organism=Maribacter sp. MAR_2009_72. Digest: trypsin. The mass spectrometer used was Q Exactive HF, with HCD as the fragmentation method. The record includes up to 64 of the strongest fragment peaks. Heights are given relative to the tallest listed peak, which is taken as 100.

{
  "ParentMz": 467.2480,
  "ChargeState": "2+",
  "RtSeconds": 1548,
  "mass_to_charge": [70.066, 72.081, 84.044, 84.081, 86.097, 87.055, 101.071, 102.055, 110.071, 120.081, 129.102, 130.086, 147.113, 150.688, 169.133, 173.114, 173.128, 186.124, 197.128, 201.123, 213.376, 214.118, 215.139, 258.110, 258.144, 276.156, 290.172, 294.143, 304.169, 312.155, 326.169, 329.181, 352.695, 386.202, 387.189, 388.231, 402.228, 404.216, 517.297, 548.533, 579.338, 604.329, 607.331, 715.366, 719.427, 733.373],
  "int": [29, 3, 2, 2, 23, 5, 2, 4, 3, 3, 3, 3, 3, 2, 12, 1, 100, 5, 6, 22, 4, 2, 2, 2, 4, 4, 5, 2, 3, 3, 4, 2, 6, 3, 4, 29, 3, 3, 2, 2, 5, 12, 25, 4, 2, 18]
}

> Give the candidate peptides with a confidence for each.
  SLESLQEK: firm

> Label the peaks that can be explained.
84.04 [imm E-H2O]; 84.08 [imm K-NH3]; 86.10 [imm L/I]; 101.07 [imm Q]; 102.06 [imm E]; 129.10 [y1-H2O]; 130.09 [y1-NH3]; 147.11 [y1]; 173.13 [a2]; 201.12 [b2]; 258.11 [internal QE]; 258.14 [y2-H2O]; 276.16 [y2]; 312.16 [b3-H2O]; 329.18 [internal SLQ]; 386.20 [y3-H2O]; 387.19 [y3-NH3]; 404.22 [y3]; 517.30 [y4]; 604.33 [y5]; 715.37 [y6-H2O]; 733.37 [y6]

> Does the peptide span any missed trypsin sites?
No site was missed.